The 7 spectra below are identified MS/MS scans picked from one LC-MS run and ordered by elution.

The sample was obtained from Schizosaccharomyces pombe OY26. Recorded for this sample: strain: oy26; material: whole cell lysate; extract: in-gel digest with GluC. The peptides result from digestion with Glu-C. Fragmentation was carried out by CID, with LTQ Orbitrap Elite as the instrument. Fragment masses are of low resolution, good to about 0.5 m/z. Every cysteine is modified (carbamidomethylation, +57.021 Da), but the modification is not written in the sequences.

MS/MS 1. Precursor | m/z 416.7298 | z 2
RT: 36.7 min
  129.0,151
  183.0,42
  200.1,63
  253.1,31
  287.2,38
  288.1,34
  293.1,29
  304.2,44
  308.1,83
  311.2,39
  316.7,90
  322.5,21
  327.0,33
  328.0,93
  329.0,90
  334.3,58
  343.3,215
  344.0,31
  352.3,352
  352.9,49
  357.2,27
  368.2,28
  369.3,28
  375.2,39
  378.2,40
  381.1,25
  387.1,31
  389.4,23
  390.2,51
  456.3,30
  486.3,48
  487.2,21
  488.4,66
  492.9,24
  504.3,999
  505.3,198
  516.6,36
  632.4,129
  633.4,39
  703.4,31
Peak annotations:
mz,ion
304.2,y2 +RE
504.3,y4 +SI
632.4,y5 +K
316.7,y5^2
703.4,y6 +A
352.3,y6^2
486.3,y4-H2O
183.0,b2-H2O
311.2,b3-H2O
343.3,b6^2 or y6-H2O^2
505.3,y4 M+1
633.4,y5 M+1
Likeliest peptide: [Acetyl]-SAKSIRE (high) / EAKELRS (very low)
The evidence is split between these peptides.
Precursor mass error: +0.0 ppm
Explained intensity: 64%
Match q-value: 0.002

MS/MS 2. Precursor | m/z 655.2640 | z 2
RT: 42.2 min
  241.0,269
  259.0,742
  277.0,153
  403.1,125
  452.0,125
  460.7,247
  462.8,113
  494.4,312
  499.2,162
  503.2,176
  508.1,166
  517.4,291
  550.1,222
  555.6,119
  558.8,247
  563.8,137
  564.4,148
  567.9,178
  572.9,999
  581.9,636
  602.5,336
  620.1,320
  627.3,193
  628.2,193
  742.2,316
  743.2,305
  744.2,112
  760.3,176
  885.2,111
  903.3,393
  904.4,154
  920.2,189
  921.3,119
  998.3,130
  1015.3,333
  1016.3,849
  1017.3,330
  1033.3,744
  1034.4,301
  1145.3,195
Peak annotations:
mz,ion
277.0,y2 +EE
550.1,y4 +CI
760.3,b7
920.2,b8 +C
460.7,b8^2
1033.3,b9 +I
517.4,b9^2
581.9,b10^2 +E
499.2,b5-NH3
627.3,b6-H2O
742.2,b7-H2O
903.3,b8-NH3
1015.3,b9-H2O
1016.3,b9-NH3
1145.3,b10-NH3
904.4,b8-NH3 M+1
921.3,b8 M+1
1017.3,b9-NH3 M+1
1034.4,b9 M+1
Likeliest peptide: QGDKSEDCIEE (high)
Precursor mass error: -0.4 ppm
Explained intensity: 53%
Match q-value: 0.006

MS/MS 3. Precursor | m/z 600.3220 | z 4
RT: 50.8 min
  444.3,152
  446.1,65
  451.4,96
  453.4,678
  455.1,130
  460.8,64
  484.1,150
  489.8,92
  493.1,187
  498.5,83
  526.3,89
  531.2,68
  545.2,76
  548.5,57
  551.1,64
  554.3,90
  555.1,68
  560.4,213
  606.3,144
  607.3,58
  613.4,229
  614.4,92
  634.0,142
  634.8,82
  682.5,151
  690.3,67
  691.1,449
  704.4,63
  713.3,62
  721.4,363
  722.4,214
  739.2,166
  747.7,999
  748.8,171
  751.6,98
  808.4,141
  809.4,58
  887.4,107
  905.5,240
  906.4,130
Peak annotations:
mz,ion
606.3,y5
721.4,y6 +D
808.4,y7 +S
905.5,y8 +P
453.4,y8^2
498.5,b4
613.4,b5 +D
634.0,b11^2
747.7,b13^2 +LN
560.4,b15^3 +PS
887.4,y8-H2O
607.3,y5 M+1
614.4,b5 M+1
722.4,y6 M+1
809.4,y7 M+1
906.4,y8 M+1
Likeliest peptide: REVIDGKKQVILNPSDSQRSE (very high)
Precursor mass error: -1.0 ppm
Explained intensity: 59%
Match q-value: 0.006

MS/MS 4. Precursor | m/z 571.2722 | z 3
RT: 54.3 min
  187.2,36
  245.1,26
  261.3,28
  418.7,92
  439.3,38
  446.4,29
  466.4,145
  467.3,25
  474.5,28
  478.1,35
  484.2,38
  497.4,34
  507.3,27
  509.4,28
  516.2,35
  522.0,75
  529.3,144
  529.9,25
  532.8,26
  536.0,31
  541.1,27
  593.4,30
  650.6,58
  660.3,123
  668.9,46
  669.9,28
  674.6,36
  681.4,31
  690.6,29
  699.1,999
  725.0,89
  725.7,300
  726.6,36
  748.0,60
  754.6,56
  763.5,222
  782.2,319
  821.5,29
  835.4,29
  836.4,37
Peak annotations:
mz,ion
681.4,y5
529.3,y8^2 +GRY
593.4,y9^2 +Q
650.6,y10^2 +N
699.1,y11^2 +P
466.4,y11^3
763.5,y12^2 +E
187.2,b2 +AD
516.2,b9^2
Likeliest peptide: ADEPNQGRYITYRE (very high)
Precursor mass error: -0.8 ppm
Explained intensity: 48%
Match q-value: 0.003

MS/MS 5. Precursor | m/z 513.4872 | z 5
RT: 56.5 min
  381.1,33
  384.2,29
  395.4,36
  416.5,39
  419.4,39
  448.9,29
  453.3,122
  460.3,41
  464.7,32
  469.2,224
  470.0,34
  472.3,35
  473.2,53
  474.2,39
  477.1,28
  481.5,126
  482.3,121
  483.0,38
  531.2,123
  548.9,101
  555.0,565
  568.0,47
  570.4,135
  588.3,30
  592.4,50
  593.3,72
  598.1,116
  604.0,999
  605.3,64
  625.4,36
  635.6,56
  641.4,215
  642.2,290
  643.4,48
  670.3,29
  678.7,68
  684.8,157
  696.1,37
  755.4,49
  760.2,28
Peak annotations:
mz,ion
555.0,y16^3
604.0,y17^3 +F
641.4,y18^3 +L
384.2,b4
642.2,b6 +EE
755.4,b7 +L
531.2,y15^3 or b10^2
Likeliest peptide: KSAPEELFASLKKSASQKKSAAKE (high)
Precursor mass error: -0.8 ppm
Explained intensity: 51%
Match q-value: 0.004

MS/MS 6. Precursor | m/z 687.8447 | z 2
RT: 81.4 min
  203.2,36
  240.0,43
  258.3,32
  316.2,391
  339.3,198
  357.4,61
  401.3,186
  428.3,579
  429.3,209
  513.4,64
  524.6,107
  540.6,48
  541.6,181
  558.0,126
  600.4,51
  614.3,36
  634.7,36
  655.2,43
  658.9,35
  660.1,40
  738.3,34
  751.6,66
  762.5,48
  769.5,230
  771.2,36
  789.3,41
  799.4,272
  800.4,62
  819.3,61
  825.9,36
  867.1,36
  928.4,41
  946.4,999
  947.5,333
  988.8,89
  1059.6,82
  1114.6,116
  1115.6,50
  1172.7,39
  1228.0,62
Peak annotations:
mz,ion
946.4,y8
1059.6,y9 +I
1172.7,y10 +L
203.2,b2 +MA
316.2,b3 +L
429.3,b4 +I
1114.6,b10
558.0,b10^2
928.4,y8-H2O
401.3,a4
947.5,y8 M+1
1115.6,b10 M+1
Likeliest peptide: MALIPKSEEDLE (very high)
Precursor mass error: +0.0 ppm
Explained intensity: 50%
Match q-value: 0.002

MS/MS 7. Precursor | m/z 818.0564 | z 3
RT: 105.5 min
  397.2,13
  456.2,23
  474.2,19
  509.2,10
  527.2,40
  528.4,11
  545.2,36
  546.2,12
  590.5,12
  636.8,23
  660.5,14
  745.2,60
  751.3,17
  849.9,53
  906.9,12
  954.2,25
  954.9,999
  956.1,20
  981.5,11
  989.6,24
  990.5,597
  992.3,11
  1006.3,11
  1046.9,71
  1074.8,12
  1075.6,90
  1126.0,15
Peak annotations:
mz,ion
954.9,y16^2
990.5,y17^2 +A
1046.9,y18^2 +L
545.2,b6
989.6,b10
456.2,b5-H2O
527.2,b6-H2O
528.4,b6-H2O M+1
546.2,b6 M+1
Likeliest peptide: SDTGLAPISFWDVAADRQRMSE (high)
Precursor mass error: -0.6 ppm
Explained intensity: 81%
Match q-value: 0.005